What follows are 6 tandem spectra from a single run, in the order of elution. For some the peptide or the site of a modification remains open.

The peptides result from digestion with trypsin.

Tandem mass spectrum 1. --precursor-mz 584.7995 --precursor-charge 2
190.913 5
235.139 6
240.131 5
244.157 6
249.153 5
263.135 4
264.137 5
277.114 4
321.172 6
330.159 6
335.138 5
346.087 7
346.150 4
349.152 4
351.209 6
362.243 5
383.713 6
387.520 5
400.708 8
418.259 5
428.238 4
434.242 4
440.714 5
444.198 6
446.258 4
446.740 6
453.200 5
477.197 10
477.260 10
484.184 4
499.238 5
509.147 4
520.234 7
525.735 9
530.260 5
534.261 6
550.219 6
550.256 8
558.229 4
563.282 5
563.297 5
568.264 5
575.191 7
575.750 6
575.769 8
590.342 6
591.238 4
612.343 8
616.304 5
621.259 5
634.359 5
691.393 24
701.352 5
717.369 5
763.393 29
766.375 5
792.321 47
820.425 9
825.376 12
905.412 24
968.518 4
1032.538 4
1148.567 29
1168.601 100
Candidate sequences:
- EAFETIDSKK at M+1 (favoured, 80%)
Peak annotations: {"362.243": "y3", "477.197": "b4", "477.260": "y4", "575.769": "precursor-NH3 2+", "590.342": "y5", "691.393": "y6", "820.425": "y7"}

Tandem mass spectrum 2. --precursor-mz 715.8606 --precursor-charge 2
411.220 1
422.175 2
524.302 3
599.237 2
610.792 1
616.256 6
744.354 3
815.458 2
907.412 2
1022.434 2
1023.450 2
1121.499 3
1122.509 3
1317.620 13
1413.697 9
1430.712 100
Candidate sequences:
- LPVVDYKH(cam)C(cam)SR (favoured, 75%)
Peak annotations: {"411.220": "int. PVVD", "422.175": "y3", "524.302": "b5", "599.237": "y4-NH3", "610.792": "y9 2+", "616.256": "y4", "744.354": "y5", "815.458": "b7", "907.412": "y6", "1022.434": "y7", "1121.499": "y8", "1122.509": "y8 isotope", "1317.620": "y10", "1430.712": "precursor"}

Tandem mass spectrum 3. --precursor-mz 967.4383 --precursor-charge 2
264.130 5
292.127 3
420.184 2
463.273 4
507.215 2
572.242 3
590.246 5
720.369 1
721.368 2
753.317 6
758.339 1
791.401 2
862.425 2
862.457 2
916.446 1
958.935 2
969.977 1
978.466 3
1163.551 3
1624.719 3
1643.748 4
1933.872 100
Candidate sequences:
- (cam)-SFQSTYWDAAQEGMKK (favoured, 70%)
Peak annotations: {"264.130": "a2", "292.127": "b2", "420.184": "b3", "463.273": "y4", "507.215": "b4", "590.246": "b5-H2O", "720.369": "y6", "753.317": "b6-H2O", "791.401": "y7", "862.457": "y8", "958.935": "precursor-NH3 2+", "1163.551": "y10", "1624.719": "y14-H2O", "1933.872": "precursor"}

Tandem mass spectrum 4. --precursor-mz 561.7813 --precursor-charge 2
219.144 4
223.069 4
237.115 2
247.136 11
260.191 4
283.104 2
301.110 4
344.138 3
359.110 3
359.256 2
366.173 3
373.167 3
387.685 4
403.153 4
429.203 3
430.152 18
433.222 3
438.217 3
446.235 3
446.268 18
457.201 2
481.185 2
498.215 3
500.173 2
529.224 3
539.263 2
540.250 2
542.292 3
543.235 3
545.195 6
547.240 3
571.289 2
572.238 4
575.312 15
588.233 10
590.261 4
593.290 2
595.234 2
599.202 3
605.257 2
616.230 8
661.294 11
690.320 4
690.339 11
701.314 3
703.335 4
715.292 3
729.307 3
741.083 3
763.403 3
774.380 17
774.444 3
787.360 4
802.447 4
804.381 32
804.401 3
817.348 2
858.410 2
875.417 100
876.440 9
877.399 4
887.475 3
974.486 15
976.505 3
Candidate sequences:
- FVANDEWLK at M+1 (secure, 99%)
Peak annotations: {"260.191": "y2", "301.110": "int. AND", "429.203": "y7-H2O 2+", "430.152": "int. ANDE", "438.217": "y7 2+", "446.268": "y3", "545.195": "int. NDEW", "547.240": "b5", "575.312": "y4", "690.339": "y5", "787.360": "y6-NH3", "804.381": "y6", "875.417": "y7", "974.486": "y8"}

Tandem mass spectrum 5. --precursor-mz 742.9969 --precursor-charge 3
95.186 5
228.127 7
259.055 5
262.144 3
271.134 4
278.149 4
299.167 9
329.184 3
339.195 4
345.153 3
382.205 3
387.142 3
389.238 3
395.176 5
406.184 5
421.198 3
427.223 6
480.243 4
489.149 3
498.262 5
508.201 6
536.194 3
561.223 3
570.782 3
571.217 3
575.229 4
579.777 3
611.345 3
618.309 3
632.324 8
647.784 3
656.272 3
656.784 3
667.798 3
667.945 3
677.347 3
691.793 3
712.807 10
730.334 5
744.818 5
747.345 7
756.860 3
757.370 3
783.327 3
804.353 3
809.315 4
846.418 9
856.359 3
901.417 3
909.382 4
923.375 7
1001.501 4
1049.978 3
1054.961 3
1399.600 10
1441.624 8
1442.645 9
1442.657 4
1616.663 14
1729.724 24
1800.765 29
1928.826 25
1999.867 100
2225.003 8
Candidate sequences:
- (cam)-AVAQAITDEAC(cam)KEAGFDDMK (uncertain, 40%)
Peak annotations: {"278.149": "y2", "299.167": "b3", "427.223": "b4", "480.243": "b5-H2O", "498.262": "b5", "508.201": "y4", "611.345": "b6", "691.793": "y12-H2O 2+", "783.327": "y7", "856.359": "y15-H2O 2+", "909.382": "b17-NH3 2+", "1049.978": "y19 2+", "1616.663": "y14", "1729.724": "y15", "1800.765": "y16", "1928.826": "y17", "1999.867": "y18"}

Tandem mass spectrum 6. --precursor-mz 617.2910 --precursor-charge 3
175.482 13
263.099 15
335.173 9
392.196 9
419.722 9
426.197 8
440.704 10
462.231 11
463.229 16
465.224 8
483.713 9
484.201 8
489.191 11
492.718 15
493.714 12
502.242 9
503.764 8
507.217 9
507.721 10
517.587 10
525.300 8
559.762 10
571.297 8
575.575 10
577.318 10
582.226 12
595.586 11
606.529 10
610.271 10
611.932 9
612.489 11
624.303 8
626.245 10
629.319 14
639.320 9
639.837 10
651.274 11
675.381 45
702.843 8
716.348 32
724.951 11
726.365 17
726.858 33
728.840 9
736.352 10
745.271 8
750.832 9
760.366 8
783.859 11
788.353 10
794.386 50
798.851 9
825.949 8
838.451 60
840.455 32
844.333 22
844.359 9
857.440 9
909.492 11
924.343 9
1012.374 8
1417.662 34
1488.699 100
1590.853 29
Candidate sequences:
- DFVAC(cam)HNPAYVIQGMK (secure, 99%)
Peak annotations: {"263.099": "b2", "335.173": "y3", "419.722": "y7 2+", "463.229": "y4", "503.764": "y9 2+", "629.319": "y11 2+", "675.381": "y6", "794.386": "y14 2+", "838.451": "y7", "844.333": "b7", "1417.662": "y12", "1488.699": "y13"}